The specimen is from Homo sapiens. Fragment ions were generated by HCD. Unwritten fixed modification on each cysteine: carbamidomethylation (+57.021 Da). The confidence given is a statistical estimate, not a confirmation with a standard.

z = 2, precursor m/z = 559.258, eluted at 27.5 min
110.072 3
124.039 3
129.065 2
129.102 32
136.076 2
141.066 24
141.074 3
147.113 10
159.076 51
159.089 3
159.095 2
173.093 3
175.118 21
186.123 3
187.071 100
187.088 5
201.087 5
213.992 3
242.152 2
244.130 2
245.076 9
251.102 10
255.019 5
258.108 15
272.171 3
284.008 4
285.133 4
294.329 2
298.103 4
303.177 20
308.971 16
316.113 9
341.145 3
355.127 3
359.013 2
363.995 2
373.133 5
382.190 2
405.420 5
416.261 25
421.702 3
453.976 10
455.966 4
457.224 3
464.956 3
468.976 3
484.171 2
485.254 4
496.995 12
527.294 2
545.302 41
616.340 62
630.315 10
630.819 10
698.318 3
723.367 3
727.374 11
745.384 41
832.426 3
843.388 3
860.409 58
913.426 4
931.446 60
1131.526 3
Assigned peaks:
- 175.118: y1
- 303.177: y2
- 416.261: y3
- 545.302: y4
- 616.340: y5
- 745.384: y6
- 860.409: y7
- 931.446: y8
- 187.071: b2
- 258.108: b3
- 373.133: b4
- 527.294: y4-H2O
- 727.374: y6-H2O
- 843.388: y7-NH3
- 421.702: y7-H2O^2
- 457.224: y8-H2O^2
- 355.127: b4-H2O
- 484.171: b5-H2O
- 159.076: a2
- 173.093: int(EA-CO)
- 201.087: int(EA)
- 245.076: int(DE)
- 298.103: int(EAD-H2O)
- 316.113: int(EAD)
Best hit: GEADEAELQR
Reliability: secure
Mods: none | Monoisotopic mass: 1116.5047 Da | From protein: Mitochondrial import inner membrane translocase subunit Tim8 B (TIMM8B, Q9Y5J9) | Neutral mass: 1116.501 Da | Residues the ladder does not order: G1-E2